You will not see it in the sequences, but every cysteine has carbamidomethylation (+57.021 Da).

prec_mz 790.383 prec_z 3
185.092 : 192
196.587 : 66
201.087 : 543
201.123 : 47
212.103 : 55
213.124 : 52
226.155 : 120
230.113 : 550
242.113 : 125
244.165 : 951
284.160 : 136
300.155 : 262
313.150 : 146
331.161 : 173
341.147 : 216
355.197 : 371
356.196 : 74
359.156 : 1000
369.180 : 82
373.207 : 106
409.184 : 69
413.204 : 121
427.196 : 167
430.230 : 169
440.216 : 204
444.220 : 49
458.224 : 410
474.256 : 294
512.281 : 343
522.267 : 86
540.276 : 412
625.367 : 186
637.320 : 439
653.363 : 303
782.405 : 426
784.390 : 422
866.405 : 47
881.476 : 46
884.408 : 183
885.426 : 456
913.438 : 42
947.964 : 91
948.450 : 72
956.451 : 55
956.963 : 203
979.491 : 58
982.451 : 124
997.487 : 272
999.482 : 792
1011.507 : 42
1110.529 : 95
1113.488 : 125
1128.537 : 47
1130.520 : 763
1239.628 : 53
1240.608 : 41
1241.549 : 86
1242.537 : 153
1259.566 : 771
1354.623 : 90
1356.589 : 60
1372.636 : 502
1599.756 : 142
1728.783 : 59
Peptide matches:
1. SAAEVPSGAGGLLEMNTFYTEPK [0.99]
Formula: C104H161N25O36S
Calculated mass: 2368.1257 Da
Explained intensity: 80%
Cleavages seen: 15 of 22
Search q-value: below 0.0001
Protein: Phosphatidate phosphatase APP1 catalytic domain-containing protein (SMACR_08329, A0A8S8ZKM2)
Protein positions: 180-202
Taxon: Sordaria macrospora
Residues whose order the peaks leave open: S1-A3, P6-A9, P22-K23
Peak identities:
- y2 +PK, 244.17
- y3 +E, 373.21
- y4 +T, 474.26
- y5 +Y, 637.32
- y6 +F, 784.39
- y7 +T, 885.43
- y8 +N, 999.48
- y9 +M, 1130.52
- y10 +E, 1259.57
- y11 +L, 1372.64
- y14 +GGL, 1599.76
- y18++, 956.45
- b3 +SAA, 230.11
- b4 +E, 359.16
- b5 +V, 458.22
- b11, 884.41
- b12 +L, 997.49
- b14 +LE, 1239.63
- y2-H2O, 226.16
- y3-H2O, 355.20
- y8-NH3, 982.45
- y9-NH3, 1113.49
- y10-H2O, 1241.55
- y10-NH3, 1242.54
- y11-H2O, 1354.62
- y18-NH3++, 947.96
- b3-H2O, 212.10
- b4-H2O, 341.15
- b5-H2O, 440.22
- b11-H2O, 866.41
- b12-H2O, 979.49
- a4, 331.16
- a5, 430.23
- int PS, 185.09
- int AE, 201.09
- int PSG, 242.11
- int VPS, 284.16
- int AEV, 300.16
- int PSGA, 313.15
- int EVPS, 413.20
- int PSGAGG, 427.20

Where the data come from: The sample was taken from Sordaria macrospora. The sample: strain: R19027 (wild type); genotype: wild type; genome: PRJNA391581; material: mycelium; time: 7 days; medium: BMM liquid medium; method: trypsin digestion, pH 8. The protease here was trypsin.